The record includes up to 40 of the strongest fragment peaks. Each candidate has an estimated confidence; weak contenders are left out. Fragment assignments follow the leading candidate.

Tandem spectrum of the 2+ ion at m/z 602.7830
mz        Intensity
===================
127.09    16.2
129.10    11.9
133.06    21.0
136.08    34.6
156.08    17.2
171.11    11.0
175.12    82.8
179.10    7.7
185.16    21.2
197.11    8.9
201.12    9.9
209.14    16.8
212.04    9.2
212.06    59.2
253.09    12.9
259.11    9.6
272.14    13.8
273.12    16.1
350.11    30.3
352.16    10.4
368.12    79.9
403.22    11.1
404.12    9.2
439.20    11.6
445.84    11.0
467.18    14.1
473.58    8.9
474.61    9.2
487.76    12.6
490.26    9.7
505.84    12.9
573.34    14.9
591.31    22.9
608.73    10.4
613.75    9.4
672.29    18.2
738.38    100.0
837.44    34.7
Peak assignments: 175.12 [y1] | 201.12 [internal SI] | 253.09 [internal DH] | 272.14 [y2-H2O] | 273.12 [y2-NH3] | 350.11 [b3-H2O] | 352.16 [internal DHV] | 368.12 [b3] | 403.22 [y3] | 439.20 [a4] | 467.18 [b4] | 487.76 [y8 2+] | 490.26 [y4] | 591.31 [y5] | 738.38 [y6] | 837.44 [y7]
Peptide call: DDHVFTSIDR
ID confidence: confident
Next best: nothing close
PTMs: none
Molecular formula: C51H77N15O19
Calculated monoisotopic mass: 1203.5520 Da
Error: -0.5 ppm
Share of listed intensity explained: 58%
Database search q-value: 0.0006
Neutral mass: 1203.551 Da

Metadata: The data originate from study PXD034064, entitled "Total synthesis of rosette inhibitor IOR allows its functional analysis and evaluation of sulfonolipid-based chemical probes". The digestion used trypsin.